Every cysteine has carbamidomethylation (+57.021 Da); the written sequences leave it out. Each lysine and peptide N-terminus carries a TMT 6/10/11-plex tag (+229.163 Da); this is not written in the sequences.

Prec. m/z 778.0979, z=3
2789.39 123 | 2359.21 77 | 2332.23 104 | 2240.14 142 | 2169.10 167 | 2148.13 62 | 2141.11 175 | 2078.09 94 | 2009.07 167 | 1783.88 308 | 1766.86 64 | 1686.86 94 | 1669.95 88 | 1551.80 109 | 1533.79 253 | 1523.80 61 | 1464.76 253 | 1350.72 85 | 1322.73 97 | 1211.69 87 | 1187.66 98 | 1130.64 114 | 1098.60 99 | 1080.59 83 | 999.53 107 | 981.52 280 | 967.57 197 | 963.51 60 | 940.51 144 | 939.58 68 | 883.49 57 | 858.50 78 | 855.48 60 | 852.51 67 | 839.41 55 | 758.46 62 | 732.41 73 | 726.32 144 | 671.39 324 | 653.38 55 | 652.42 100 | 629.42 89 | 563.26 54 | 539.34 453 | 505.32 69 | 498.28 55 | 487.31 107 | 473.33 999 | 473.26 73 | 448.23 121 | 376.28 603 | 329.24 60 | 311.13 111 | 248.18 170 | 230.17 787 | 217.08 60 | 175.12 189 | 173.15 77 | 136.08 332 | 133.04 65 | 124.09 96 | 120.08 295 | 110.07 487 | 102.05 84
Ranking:
  VASPSPSGSVLFTDEGVPK 0.99
Error: -0.4 ppm; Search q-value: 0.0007; Protein's organism: Homo sapiens; Stretches of unproven order: A2-S3, P4-S5, P6-S7, G8-S9, F12-D14, G16-V17
Assigned peaks:
imm(E)	102.05
imm(F)	120.08
whole tag	230.17
b1	329.24
y1	376.28
y2	473.33
b3	487.31
y4	629.42
b5-H2O	653.38
b5	671.39
y5	758.46
b7	855.48
b9-H2O	981.52
b9	999.53
b10-H2O	1080.59
b10	1098.60
b11	1211.69

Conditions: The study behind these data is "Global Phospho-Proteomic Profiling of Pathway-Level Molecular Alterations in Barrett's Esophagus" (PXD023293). Taxonomy: Homo sapiens. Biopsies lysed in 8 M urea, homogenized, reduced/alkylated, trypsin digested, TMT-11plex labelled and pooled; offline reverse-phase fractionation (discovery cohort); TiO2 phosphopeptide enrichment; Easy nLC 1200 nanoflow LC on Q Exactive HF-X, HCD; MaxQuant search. Experimental condition: material: esophageal biopsy; multiplexed: Barrett's esophagus, paired adjacent normal and non-Barrett's control biopsies. Digestion of the proteins employed trypsin. The mass spectrometer used for acquisition was Q Exactive HF-X. Multiply charged fragments may be listed at their singly charged m/z, since the data were charge-deconvoluted.